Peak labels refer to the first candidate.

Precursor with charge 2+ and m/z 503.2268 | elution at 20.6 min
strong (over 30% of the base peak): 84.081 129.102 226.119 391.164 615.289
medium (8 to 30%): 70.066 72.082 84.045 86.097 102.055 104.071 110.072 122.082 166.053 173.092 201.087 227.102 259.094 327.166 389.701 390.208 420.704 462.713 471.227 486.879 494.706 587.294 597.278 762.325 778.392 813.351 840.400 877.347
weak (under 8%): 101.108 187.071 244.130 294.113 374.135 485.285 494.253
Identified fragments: 70.066 -> immonium P | 84.045 -> immonium Q-NH3 | 84.081 -> immonium K-NH3 | 101.108 -> a1 | 102.055 -> y1-CH4SO | 110.072 -> immonium H | 166.053 -> y1 | 226.119 -> b2-H2O | 227.102 -> b2-NH3 | 244.130 -> b2 | 294.113 -> y2 | 327.166 -> y3-CH4SO | 374.135 -> y3-NH3 | 391.164 -> y3 | 420.704 -> b7^2+ | 471.227 -> precursor-CH4SO^2+ | 587.294 -> a5 | 597.278 -> b5-H2O | 615.289 -> b5 | 762.325 -> y6 | 813.351 -> y7-CH4SO | 840.400 -> b7 | 877.347 -> y7
Likeliest peptide: KDFSHPQM(+15.99)
P(correct): 99%
Other candidates: none found
Elemental formula: C43H64N12O14S; Backbone bonds with an ion: 5 of 7; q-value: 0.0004; Organism: Homo sapiens; Precursor neutral mass: 1004.439 Da; Stretches of unproven order: F3-H5

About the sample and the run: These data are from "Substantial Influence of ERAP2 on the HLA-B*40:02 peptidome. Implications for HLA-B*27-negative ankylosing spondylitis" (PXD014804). Source organism: Homo sapiens. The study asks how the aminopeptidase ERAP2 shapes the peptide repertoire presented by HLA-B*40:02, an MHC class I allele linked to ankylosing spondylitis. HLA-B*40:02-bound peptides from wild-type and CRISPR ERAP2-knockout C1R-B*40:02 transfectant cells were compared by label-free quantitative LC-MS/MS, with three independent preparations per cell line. Digestion: none; peptides measured without protease treatment. MS/MS on Q Exactive, fragmentation by HCD.